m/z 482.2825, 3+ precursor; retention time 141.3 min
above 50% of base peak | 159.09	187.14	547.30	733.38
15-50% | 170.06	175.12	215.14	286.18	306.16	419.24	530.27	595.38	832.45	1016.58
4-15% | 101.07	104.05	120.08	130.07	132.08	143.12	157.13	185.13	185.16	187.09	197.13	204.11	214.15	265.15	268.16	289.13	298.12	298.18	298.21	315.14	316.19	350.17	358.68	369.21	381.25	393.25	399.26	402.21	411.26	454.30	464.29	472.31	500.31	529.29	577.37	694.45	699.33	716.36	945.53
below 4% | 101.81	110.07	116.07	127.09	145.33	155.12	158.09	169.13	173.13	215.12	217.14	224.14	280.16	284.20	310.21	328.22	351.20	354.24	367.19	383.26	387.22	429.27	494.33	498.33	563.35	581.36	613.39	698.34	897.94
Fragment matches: 101.07 is immonium Q; 104.05 is immonium M; 157.13 is internal-LA-CO; 158.09 is y(1)-NH3; 159.09 is immonium W; 175.12 is y(1); 185.13 is internal-LA; 187.14 is a(2); 197.13 is b(2)-H2O; 215.14 is b(2); 268.16 is internal-TLA-H2O; 284.20 is internal-ALV; 286.18 is internal-TLA; 289.13 is y(2)-NH3; 298.18 is b(3)-H2O; 298.21 is internal-LAL; 306.16 is y(2); 310.21 is internal-LTL-H2O; 315.14 is internal-WQ; 316.19 is b(3); 328.22 is internal-LTL; 358.68 is y(5)-NH3++; 367.19 is y(5)++; 399.26 is internal-LTLA; 402.21 is y(3)-NH3; 411.26 is b(4)-H2O; 419.24 is y(3); 429.27 is b(4); 472.31 is a(5); 500.31 is b(5); 529.29 is y(4)-H2O; 530.27 is y(4)-NH3; 547.30 is y(4); 595.38 is b(6)-H2O; 613.39 is b(6); 694.45 is b(7)-H2O; 716.36 is y(5)-NH3; 733.38 is y(5); 832.45 is y(6); 945.53 is y(7); 1016.58 is y(8)
Top candidate: TLTLALVWQLMR
Confidence: firm
PTMs: none; Intensity explained: 78%; Bond coverage: 10 of 11; Precursor neutral mass: 1443.826 Da; Order not fixed by the main ion series: T1-L2

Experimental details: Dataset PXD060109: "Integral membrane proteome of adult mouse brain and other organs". The sample originates from Mus musculus. Label-free quantitative proteomics of integral membrane fractions from brain and other organs of adult wild-type mice, used to compare the abundance of calcium transport systems (PMCA, NCX, SERCA) across tissues. There is one run per tissue. Recorded for this sample: genotype: wild type; material: spleen; extract: integral membrane fraction (carbonate-extracted); time: adult. Proteins were proteolysed with trypsin.